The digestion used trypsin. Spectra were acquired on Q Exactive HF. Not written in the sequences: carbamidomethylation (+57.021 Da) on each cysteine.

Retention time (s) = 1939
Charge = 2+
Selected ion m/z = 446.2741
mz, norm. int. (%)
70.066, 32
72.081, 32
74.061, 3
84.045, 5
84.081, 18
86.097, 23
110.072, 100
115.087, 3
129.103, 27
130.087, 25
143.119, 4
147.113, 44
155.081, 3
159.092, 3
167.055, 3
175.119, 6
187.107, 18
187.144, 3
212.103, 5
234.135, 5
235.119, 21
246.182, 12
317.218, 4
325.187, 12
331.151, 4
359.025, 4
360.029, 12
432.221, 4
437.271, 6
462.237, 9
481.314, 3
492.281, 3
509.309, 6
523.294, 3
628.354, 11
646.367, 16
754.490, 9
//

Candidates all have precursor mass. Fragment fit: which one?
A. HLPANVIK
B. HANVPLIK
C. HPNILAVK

It is C, HPNILAVK.

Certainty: confident, 99%
Fragment ions: 147.113 y1, 246.182 y2, 317.218 y3, 754.490 y7, 235.119 b2, 462.237 b4, 646.367 b6, 129.103 y1-H2O, 130.087 y1-NH3, 331.151 b3-H2O, 628.354 b6-H2O, 437.271 precursor-H2O 2+, 212.103 PN internal, 325.187 PNI internal, 509.309 PNILA internal, 70.066 imm. P, 72.081 imm. V, 84.081 imm. K-NH3, 86.097 imm. L/I, 110.072 imm. H